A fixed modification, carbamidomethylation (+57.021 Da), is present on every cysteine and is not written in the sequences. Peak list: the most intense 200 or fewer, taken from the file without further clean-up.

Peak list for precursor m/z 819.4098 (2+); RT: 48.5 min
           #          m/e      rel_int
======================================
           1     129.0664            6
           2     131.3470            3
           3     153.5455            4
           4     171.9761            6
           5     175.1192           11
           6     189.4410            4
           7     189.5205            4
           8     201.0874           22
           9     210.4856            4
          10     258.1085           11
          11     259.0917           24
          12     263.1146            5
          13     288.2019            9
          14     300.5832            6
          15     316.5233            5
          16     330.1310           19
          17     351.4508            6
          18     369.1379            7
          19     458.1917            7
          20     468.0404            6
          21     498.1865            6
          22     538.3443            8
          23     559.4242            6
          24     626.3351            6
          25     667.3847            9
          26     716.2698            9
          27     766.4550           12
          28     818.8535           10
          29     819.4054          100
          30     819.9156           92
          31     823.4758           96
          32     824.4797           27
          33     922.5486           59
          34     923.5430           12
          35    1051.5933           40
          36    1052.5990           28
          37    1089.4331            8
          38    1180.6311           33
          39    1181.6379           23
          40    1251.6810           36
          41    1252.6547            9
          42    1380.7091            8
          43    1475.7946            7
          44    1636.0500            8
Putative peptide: GAEEAEEVGVEHLLR, probability 99%
Theoretical neutral mass: 1636.8057 Da | Bonds covered: 12 of 14 | From protein: 26S proteasome non-ATPase regulatory subunit 7 (PSMD7, P51665) | Protein positions: 163-177 | Species: Homo sapiens | Precursor neutral mass: 1636.805 Da | Order not shown by the fragments: G1-A2, H12-L13
What each peak is: 175.1192 = y1, 288.2019 = y2, 538.3443 = y4, 667.3847 = y5, 766.4550 = y6, 823.4758 = y7, 922.5486 = y8, 1051.5933 = y9, 1180.6311 = y10, 1251.6810 = y11, 626.3351 = y11^2+, 1380.7091 = y12, 129.0664 = b2, 258.1085 = b3, 458.1917 = b5, 716.2698 = b7, 369.1379 = b4-H2O, 819.4054 = p^2+, 201.0874 = AE internal, 259.0917 = EE internal, 330.1310 = AEE internal, 824.4797 = y7 iso1, 1052.5990 = y9 iso1, 1181.6379 = y10 iso1

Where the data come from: Material from Homo sapiens was analysed. Fragmentation mode: HCD.